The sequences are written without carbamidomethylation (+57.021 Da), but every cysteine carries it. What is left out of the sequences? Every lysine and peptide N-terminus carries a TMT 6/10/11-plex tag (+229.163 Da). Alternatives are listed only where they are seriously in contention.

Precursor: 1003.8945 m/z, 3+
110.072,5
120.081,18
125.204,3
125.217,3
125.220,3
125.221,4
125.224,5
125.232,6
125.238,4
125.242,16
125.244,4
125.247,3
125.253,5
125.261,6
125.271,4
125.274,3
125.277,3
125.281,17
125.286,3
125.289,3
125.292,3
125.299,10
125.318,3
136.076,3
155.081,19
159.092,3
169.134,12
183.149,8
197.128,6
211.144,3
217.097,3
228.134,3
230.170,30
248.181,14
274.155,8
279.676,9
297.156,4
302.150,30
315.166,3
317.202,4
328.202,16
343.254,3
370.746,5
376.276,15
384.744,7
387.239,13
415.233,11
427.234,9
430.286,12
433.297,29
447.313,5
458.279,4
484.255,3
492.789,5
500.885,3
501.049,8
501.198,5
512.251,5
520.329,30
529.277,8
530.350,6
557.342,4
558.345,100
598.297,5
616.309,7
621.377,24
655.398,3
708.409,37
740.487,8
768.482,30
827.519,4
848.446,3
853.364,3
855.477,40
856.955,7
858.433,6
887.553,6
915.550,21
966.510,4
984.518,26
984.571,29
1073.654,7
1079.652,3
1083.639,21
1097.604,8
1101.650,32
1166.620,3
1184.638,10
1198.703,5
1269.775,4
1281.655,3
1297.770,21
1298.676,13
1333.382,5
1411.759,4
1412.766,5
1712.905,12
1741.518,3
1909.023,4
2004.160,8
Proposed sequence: SLQPLFSVPVPGFINSLEFSTSGK
Certainty: secure
Runners-up: none found
Molecular formula: C135[13C]8H223N29[15N]2O39
Share of listed intensity explained: 73%
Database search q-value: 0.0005
Annotation: {"376.276": "y1", "433.297": "y2", "520.329": "y3", "621.377": "y4", "708.409": "y5", "855.477": "y6", "984.518": "y7", "1097.604": "y8", "1184.638": "y9", "1298.676": "y10", "1411.759": "y11", "1712.905": "y14", "856.955": "y14++", "1909.023": "y16", "317.202": "b1", "430.286": "b2", "558.345": "b3", "655.398": "b4", "768.482": "b5", "915.550": "b6", "1101.650": "b8", "1198.703": "b9", "1297.770": "b10", "966.510": "y7-H2O", "484.255": "y7-NH3++", "1166.620": "y9-H2O", "1281.655": "y10-NH3", "848.446": "y14-NH3++", "984.571": "b7-H2O", "1083.639": "b8-H2O", "530.350": "a3", "740.487": "a5", "887.553": "a6", "1073.654": "a8", "1269.775": "a10", "155.081": "internal PG", "169.134": "internal VP-CO", "183.149": "internal PL-CO", "197.128": "internal VP", "211.144": "internal PL", "228.134": "internal IN", "297.156": "internal INS-H2O", "302.150": "internal PGF", "315.166": "internal INS", "415.233": "internal PGFI", "529.277": "internal PGFIN", "616.309": "internal PGFINS", "120.081": "F immonium", "230.170": "cleaved tag", "1412.766": "y11 isotope"}

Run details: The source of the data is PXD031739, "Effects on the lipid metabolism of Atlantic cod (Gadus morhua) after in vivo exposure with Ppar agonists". The sample is from Gadus morhua. Juvenile male Atlantic cod were injected with the Ppar agonists WY-14,643 or GW501516 at low and high dose, or with solvent control. Liver proteomics with TMT 10-plex labelling was used to study effects on lipid metabolism. Cleavage enzyme: trypsin. Recorded with HCD fragmentation (instrument: Q Exactive).